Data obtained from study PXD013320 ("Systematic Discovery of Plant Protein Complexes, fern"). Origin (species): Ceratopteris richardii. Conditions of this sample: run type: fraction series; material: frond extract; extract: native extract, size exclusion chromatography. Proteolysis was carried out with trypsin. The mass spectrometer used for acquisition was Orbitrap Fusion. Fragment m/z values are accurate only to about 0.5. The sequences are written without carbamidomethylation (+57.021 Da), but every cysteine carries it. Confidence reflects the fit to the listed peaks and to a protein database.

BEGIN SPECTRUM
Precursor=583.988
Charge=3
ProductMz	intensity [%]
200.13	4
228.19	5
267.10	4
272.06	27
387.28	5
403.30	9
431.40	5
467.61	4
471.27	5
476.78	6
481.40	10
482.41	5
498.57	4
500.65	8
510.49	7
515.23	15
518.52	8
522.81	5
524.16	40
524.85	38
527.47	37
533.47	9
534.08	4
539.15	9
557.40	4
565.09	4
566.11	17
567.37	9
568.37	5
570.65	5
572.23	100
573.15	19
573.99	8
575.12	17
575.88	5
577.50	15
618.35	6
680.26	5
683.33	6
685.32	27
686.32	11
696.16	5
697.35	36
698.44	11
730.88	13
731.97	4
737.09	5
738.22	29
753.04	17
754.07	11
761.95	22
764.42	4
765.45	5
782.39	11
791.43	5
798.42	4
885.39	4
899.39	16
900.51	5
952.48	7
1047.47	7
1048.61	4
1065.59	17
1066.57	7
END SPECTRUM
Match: NINEIIGPTLIGQDPR - near certain, 99%
PTMs: none; Elemental formula: C76H128N22O25; Matched intensity: 60%; Bonds covered: 10 of 15; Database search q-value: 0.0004; Protein match: phosphopyruvate hydratase (KP509_08G051400, A0A8T2UCE3); Species: Ceratopteris richardii; Measured neutral mass: 1748.942 Da; Order taken from the database: N1-I2, N3-E4, G7-P8, P15-R16
Peak assignments:
572.23  y5
524.16  b10-H2O++
527.47  y10++
697.35  b6
272.06  y2
685.32  y6
761.95  y14++
573.15  y5 iso1
753.04  y14-H2O++
1065.59  b10
899.39  y8
515.23  y4
730.88  b14-H2O++
686.32  y6 iso1
698.44  b6 iso1
533.47  b10++
1066.57  b10 iso1
952.48  b9
476.78  b9++
618.35  b12++
471.27  b4
900.51  y8 iso1
228.19  b2
387.28  y3
798.42  y7
200.13  a2